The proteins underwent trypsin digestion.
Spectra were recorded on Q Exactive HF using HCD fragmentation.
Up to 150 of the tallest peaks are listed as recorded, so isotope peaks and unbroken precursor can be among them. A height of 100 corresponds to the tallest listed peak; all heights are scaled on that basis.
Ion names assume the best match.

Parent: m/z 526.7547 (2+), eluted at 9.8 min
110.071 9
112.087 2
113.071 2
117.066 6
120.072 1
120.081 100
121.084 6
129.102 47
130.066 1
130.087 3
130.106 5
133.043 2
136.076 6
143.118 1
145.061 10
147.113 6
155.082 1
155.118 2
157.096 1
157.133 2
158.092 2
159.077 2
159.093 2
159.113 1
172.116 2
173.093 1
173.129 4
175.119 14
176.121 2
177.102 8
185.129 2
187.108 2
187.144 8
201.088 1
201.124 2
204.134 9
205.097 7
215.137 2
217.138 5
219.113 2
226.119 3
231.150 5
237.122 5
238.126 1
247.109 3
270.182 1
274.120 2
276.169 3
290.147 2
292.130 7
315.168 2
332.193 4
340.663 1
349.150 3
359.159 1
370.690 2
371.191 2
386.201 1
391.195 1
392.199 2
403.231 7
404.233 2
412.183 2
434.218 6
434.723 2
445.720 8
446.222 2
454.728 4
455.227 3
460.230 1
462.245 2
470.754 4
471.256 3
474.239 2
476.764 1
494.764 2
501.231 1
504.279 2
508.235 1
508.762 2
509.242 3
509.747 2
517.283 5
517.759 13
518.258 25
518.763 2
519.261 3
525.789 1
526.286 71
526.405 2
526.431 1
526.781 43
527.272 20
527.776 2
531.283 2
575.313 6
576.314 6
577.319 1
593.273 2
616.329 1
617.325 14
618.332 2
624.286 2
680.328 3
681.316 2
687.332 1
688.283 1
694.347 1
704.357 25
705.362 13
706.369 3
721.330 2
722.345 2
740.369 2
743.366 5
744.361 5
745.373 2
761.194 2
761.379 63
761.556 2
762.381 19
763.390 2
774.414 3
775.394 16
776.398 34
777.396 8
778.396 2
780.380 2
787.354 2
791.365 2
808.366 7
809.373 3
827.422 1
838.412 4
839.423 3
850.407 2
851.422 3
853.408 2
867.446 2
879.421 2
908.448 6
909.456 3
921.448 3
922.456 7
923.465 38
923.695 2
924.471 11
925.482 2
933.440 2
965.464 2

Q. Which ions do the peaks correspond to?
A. 147.113 y1+ +K, 204.134 y2+ +G, 332.193 y3+ +Q, 403.231 y4+ +A, 518.258 y5+ +D, 617.325 y6+ +V, 704.357 y7+ +S, 761.379 y8+ +G, 908.448 y9+ +F, 454.728 y9++, 965.464 y10+ +G, 145.061 b2+ +SG, 292.130 b3+ +F, 349.150 b4+ +G, 129.102 y1-H2O+, 130.087 y1-NH3+, 187.108 y2-NH3+, 315.168 y3-NH3+, 386.201 y4-NH3+, 501.231 y5-NH3+, 687.332 y7-NH3+, 743.366 y8-H2O+, 445.720 y9-H2O++, 274.120 b3-H2O+, 117.066 a2+, 177.102 int(GF-CO), 205.097 int(GF), 120.081 F immonium, 121.084 F immonium isotope, 130.106 y1-H2O+ isotope, 404.233 y4+ isotope, 446.222 y9-H2O++ isotope, 455.227 y9++ isotope, 519.261 y5+ isotope, 618.332 y6+ isotope, 705.362 y7+ isotope, 706.369 y7+ 2nd isotope, 762.381 y8+ isotope, 763.390 y8+ 2nd isotope, 909.456 y9+ isotope

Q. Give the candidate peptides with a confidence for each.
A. SGFGSVDAQGK
Estimated probability: 99%
Likely also present: KFAEAITDR/2 at m/z 525.78, with 175.119 y1+, 276.169 b2+, 290.147 y2+, 391.195 y3+, 504.279 y4+, 575.313 y5+, 775.394 y7+